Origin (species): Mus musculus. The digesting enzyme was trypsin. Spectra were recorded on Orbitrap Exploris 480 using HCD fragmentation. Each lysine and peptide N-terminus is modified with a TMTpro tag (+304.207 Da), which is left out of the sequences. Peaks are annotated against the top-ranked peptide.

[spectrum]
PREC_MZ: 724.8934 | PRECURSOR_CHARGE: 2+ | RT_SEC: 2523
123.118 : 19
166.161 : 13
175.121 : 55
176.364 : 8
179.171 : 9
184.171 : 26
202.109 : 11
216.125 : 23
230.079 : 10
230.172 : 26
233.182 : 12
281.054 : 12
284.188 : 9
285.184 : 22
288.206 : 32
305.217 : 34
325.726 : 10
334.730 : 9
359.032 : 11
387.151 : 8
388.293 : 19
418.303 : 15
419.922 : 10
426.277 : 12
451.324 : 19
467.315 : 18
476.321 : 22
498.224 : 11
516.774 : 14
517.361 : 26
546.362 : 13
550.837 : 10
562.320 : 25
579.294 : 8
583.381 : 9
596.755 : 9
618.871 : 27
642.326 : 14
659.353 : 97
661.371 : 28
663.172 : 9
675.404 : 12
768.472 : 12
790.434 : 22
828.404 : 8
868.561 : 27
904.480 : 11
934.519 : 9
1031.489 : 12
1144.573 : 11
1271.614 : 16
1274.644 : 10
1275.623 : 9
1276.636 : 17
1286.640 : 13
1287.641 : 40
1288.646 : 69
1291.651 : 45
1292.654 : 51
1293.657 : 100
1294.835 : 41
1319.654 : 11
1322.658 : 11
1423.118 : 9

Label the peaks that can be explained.
175.121 [y1 +R]; 288.206 [y2 +L]; 659.353 [y5 +NQE]; 1031.489 [y8 +QED]; 418.303 [b1 +L]; 546.362 [b2 +Q]; 675.404 [b3 +E]; 790.434 [b4 +D]; 904.480 [b5 +N]; 642.326 [y5-NH3]; 305.217 [tag ion]

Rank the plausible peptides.
LQEDNQELR [almost certain, 99%]

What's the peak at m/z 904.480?
That's b5 at m/z 904.480, in other words the first 5 residues (LQEDN), charge 1+.

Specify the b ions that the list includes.
b1, b2, b3, b4 and b5.

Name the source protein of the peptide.
Coiled-coil domain-containing protein 85A (Ccdc85a, Q5SP85), residues 93 to 101.